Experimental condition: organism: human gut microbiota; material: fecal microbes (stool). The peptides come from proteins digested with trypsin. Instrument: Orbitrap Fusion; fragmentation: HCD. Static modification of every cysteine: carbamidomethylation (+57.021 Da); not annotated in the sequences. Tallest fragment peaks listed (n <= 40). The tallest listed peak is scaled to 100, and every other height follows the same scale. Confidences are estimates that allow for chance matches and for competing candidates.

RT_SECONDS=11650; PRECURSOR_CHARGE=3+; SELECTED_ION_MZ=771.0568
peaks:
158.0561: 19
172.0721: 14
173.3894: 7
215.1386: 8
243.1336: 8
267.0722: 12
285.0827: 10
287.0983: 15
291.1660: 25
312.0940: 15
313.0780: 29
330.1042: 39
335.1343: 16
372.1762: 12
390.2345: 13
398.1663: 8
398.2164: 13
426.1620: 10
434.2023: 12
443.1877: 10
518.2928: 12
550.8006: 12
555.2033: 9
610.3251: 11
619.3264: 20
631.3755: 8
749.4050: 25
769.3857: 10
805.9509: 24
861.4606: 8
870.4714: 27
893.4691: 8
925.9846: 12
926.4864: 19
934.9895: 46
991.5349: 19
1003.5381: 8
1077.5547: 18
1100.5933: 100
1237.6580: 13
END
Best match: (carb)-NGDLEEIFLHPGESVIQVSGK (45%); anything else (55%)
Fragment assignments:
| m/z | ion |
|---|---|
| 158.0561 | b1 |
| 215.1386 | int LE-CO |
| 243.1336 | int LE |
| 291.1660 | y3 |
| 312.0940 | b3-H2O |
| 313.0780 | b3-NH3 |
| 330.1042 | b3 |
| 372.1762 | int LEE |
| 390.2345 | y4 |
| 398.2164 | int FLH |
| 426.1620 | b4-NH3 |
| 443.1877 | b4 |
| 518.2928 | y5 |
| 550.8006 | y11^2 |
| 555.2033 | b5-NH3 |
| 610.3251 | y12-H2O^2 |
| 619.3264 | y12^2 |
| 631.3755 | y6 |
| 749.4050 | y14^2 |
| 805.9509 | y15^2 |
| 861.4606 | y16-H2O^2 |
| 870.4714 | y16^2 |
| 925.9846 | y17-H2O^2 |
| 926.4864 | y17-NH3^2 |
| 934.9895 | y17^2 |
| 991.5349 | y18^2 |
| 1003.5381 | y10 |
| 1077.5547 | y20^2 |
| 1100.5933 | y11 |
| 1237.6580 | y12 |